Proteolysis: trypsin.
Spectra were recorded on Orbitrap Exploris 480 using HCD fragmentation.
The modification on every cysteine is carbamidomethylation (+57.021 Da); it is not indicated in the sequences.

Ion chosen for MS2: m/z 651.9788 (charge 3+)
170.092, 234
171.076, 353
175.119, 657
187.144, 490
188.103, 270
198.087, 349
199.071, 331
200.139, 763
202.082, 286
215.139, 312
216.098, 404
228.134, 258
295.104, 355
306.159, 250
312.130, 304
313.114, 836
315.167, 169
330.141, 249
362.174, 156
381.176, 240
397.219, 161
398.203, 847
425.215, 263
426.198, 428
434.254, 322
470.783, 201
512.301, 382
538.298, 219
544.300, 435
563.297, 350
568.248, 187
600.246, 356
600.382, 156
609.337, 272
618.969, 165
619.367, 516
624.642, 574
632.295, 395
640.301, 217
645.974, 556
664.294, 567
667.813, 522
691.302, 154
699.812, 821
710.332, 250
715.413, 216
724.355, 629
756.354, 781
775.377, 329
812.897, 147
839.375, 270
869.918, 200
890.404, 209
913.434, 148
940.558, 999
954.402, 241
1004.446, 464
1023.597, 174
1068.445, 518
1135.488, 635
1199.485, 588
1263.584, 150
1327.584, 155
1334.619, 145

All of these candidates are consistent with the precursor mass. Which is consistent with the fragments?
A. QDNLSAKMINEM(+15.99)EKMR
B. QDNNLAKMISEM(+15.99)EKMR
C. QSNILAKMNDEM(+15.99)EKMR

Answer: C (QSNILAKMNDEM(+15.99)EKMR). b and y ions with a match: 8 for A, 8 for B and 20 for C.

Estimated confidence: 0.99
Annotation: y1 (175.12), y2 (306.16), y3 (434.25), y4 (563.30), y5 (710.33), y6 (839.38), y7 (954.40), y8 (1068.45), y9 (1199.49), y9²⁺ (600.25), y10 (1327.58), y10²⁺ (664.29), y11²⁺ (699.81), y12²⁺ (756.35), y13²⁺ (812.90), y14²⁺ (869.92), y15²⁺ (913.43), b2 (216.10), b3 (330.14), b15²⁺ (890.40), y6-CH4SO (775.38), y8-CH4SO (1004.45), y9-CH4SO (1135.49), y9-CH4SO²⁺ (568.25), y10-CH4SO (1263.58), y10-CH4SO²⁺ (632.30), y11-CH4SO (1334.62), y11-CH4SO²⁺ (667.81), y11-NH3²⁺ (691.30), y12-CH4SO²⁺ (724.36), b2-H2O (198.09), b2-NH3 (199.07), b3-H2O (312.13), b3-NH3 (313.11), b4-H2O (425.22), b4-NH3 (426.20), b5-H2O (538.30), b6-H2O (609.34), a2 (188.10), prec-H2O³⁺ (645.97), AK internal (200.14), SN internal (202.08), NI internal (228.13), SNI internal (315.17)